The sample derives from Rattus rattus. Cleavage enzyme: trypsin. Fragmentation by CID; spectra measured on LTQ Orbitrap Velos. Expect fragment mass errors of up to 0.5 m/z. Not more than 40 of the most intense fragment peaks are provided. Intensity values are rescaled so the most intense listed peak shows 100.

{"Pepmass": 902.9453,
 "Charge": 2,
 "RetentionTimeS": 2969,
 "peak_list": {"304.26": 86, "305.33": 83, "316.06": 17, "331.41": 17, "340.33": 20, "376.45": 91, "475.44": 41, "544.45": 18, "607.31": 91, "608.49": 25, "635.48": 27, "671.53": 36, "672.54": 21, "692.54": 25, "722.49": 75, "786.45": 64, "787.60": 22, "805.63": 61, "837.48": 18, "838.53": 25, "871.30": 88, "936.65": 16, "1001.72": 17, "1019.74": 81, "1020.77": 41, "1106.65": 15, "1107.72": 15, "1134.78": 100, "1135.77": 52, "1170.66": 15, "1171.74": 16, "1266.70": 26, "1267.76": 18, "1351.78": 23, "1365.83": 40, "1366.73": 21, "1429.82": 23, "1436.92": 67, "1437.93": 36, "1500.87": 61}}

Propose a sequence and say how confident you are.
(+304.21)-AVC(+57.02)GLVDDYSM(+15.99)VR
Confidence: high, 99%

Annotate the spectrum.
b_1 = 376.45, b_2 = 475.44, b_3 = 635.48, y_5 = 671.53, b_4 = 692.54, y_6 = 786.45, b_5 = 805.63, b_7-H2O = 1001.72, b_7 = 1019.74, b_7 iso1 = 1020.77, b_8 = 1134.78, b_8 iso1 = 1135.77, y_10 = 1170.66, y_12 = 1429.82

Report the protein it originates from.
GPN-loop GTPase 3 (Gpn3, G3V652, Rattus norvegicus), residues 217 to 229.